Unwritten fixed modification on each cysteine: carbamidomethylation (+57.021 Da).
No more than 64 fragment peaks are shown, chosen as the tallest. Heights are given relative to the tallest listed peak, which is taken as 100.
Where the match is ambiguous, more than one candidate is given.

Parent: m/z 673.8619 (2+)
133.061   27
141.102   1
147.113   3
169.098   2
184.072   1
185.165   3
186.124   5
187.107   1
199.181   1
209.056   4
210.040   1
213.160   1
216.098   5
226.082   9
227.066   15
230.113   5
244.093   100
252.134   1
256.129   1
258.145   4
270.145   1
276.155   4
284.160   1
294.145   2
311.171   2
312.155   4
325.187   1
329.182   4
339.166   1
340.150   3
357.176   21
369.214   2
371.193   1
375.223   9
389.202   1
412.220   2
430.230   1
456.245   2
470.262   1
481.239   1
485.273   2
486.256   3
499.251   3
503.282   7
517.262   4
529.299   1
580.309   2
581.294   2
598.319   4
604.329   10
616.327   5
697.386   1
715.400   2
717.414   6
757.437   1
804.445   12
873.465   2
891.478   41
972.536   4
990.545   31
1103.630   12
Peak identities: y1+ (147.113), y2+ (276.155), y3+ (375.223), y4+ (503.282), y5+ (604.329), y6+ (717.414), y7+ (804.445), y8+ (891.478), y9+ (990.545), y10+ (1103.630), b2+ (244.093), b3+ (357.176), b4+ (456.245), y2-H2O+ (258.145), y4-H2O+ (485.273), y4-NH3+ (486.256), y8-H2O+ (873.465), y9-H2O+ (972.536), b2-H2O+ (226.082), b2-NH3+ (227.066), b3-H2O+ (339.166), b3-NH3+ (340.150), a2+ (216.098), a3+ (329.182), int(VS-H2O) (169.098), int(IV-CO) (185.165), int(VS) (187.107), int(IV) (213.160), int(TQ) (230.113), int(SSLT) (389.202), int(SLTQ) (430.230)
Putative peptide: DQIVSSLTQVEK
Estimated probability: 99%
Modified residues: none; Chemical formula: C57H99N15O22; Precursor error: +0.3 ppm; Share of listed intensity explained: 78%; Bond coverage: 10 of 11; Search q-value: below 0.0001; Protein: Rhodanese domain-containing protein (KK1_003001, A0A151SPJ4); Order taken from the database: D1-Q2

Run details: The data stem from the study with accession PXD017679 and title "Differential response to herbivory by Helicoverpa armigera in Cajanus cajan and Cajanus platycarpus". The biological source of the sample is Cajanus cajan. The sample: material: leaf. Cleavage enzyme: trypsin. Acquisition instrument: Q Exactive HF.